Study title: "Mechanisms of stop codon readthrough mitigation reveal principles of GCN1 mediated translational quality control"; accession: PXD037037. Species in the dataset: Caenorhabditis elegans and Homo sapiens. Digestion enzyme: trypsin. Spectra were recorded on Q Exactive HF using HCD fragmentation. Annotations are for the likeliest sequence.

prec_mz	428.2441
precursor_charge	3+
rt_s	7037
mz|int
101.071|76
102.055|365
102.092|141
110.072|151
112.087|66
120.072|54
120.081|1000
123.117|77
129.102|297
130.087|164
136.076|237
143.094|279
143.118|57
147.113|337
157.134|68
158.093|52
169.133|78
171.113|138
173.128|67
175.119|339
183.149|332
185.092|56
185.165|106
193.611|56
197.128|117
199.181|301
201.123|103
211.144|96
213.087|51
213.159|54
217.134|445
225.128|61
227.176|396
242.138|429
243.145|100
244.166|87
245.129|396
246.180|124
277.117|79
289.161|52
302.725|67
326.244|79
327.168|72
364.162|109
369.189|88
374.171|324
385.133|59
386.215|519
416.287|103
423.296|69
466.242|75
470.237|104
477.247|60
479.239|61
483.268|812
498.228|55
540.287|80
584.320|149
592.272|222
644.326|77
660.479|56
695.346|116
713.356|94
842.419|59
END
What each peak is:
  175.12 y1
  289.16 y2
  386.22 y3
  193.61 y3++
  483.27 y4
  242.14 y4++
  584.32 y5
  713.36 y6
  479.24 y8++
  227.18 b2
  326.24 b3
  423.30 b4
  158.09 y1-NH3
  369.19 y3-NH3
  466.24 y4-NH3
  695.35 y6-H2O
  842.42 y7-H2O
  470.24 y8-H2O++
  199.18 a2
  169.13 int(VP-CO)
  185.17 int(LV-CO)
  197.13 int(VP)
  213.16 int(LV)
  217.13 int(PF-CO)
  245.13 int(PF)
  277.12 int(FE)
  374.17 int(PFE)
  102.06 imm(E)
  112.09 imm(R-NH3)
  120.08 imm(F)
ID: ILVPFETPPNR - confident, 99%
Modified residues: none
Elemental formula: C60H95N15O16
Error: +1.8 ppm
Intensity explained: 63%
Bonds covered: 9 of 10
From protein: Transmembrane protein 98 (CELE_K10C3.4, O45665)
Protein positions: 39-49
Protein's organism: Caenorhabditis elegans